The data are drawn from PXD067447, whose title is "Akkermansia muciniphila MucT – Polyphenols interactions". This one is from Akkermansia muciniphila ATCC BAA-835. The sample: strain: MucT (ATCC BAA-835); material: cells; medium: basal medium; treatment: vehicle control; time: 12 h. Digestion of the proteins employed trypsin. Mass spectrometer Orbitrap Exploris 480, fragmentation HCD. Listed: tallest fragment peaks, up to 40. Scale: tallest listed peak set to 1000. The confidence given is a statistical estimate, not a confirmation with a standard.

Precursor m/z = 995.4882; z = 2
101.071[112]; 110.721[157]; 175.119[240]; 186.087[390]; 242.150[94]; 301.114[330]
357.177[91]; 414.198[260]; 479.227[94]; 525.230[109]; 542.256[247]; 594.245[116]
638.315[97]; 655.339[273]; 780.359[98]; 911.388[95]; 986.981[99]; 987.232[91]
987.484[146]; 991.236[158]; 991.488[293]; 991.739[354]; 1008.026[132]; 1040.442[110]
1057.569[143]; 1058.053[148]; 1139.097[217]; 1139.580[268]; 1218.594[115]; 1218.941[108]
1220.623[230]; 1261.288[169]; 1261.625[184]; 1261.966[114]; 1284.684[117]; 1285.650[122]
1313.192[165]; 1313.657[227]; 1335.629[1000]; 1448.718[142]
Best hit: NADIQLPVVEMSVDSAC(pam)K (0.70)
Neutral mass: 1988.962 Da
Assigned peaks:
101.071[112] imm(Q); 110.721[157] n/a; 175.119[240] n/a; 186.087[390] b2; 242.150[94] internal-IQ; 301.114[330] b3
357.177[91] internal-DIQ; 414.198[260] b4; 479.227[94] y4; 525.230[109] b5-NH3; 542.256[247] b5; 594.245[116] n/a
638.315[97] b6-NH3; 655.339[273] b6; 780.359[98] y7; 911.388[95] y8; 986.981[99] precursor-NH3^2; 987.232[91] n/a
987.484[146] precursor-NH3^2 M+1; 991.236[158] n/a; 991.488[293] n/a; 991.739[354] n/a; 1008.026[132] n/a; 1040.442[110] y9
1057.569[143] n/a; 1058.053[148] n/a; 1139.097[217] n/a; 1139.580[268] n/a; 1218.594[115] n/a; 1218.941[108] n/a
1220.623[230] n/a; 1261.288[169] n/a; 1261.625[184] n/a; 1261.966[114] n/a; 1284.684[117] n/a; 1285.650[122] n/a
1313.192[165] n/a; 1313.657[227] n/a; 1335.629[1000] y12; 1448.718[142] y13